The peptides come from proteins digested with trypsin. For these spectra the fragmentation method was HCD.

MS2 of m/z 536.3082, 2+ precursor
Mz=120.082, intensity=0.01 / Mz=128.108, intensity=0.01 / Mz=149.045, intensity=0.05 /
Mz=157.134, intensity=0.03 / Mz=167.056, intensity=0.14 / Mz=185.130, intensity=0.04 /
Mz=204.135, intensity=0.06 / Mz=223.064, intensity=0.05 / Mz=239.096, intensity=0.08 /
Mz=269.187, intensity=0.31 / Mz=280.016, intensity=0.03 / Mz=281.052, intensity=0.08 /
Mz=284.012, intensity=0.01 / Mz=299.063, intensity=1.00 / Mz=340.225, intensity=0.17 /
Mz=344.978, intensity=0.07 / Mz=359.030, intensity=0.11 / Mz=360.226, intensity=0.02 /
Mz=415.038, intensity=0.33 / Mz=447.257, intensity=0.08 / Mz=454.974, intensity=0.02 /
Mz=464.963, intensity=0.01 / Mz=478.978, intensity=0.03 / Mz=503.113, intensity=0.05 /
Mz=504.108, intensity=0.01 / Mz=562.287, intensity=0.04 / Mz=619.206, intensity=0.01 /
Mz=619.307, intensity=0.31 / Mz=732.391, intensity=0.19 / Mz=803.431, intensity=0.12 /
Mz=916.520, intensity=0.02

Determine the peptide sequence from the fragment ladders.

Neutral mass 1070.602 Da (precursor m/z 536.3082, 2+).

y series, read from the C-terminus, beginning at water plus a proton (19.018):
y2 204.135: +185.117 = maybe G + K; order not shown
y ion 360.226: +156.091 = maybe R, or G + V; order not shown
y ion 447.257: +87.031 = S
y ion 562.287: +115.030 = D
y ion 619.307: +57.020 = G
y ion 732.391: +113.084 = L/I
y ion 803.431: +71.040 = A
y ion 916.520: +113.089 = L/I
Interval from the last y ion to the full peptide (MH+): 155.09 = L/I with the terminal +42.01

b fragments, read from the N-terminus, starting with one proton (1.007):
b ion 269.187: +268.180 = a stretch that the mass alone does not identify
b ion 340.225: +71.038 = A

These steps get as far as [Acetyl]-LLALGDS{156.091}{185.117}, leaving the gaps open. Each L may be isoleucine.

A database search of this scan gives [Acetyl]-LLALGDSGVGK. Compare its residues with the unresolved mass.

Gap 156.091 -> GV (156.090)
Gap 185.117 -> GK (185.116)
The whole peptide comes to 1070.597 Da, against 1070.602 measured.

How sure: confident, 99%
Assignments:
128.108: a1
204.135: y2
269.187: b2
340.225: b3
360.226: y4
447.257: y5
562.287: y6
619.307: y7
732.391: y8
803.431: y9
916.520: y10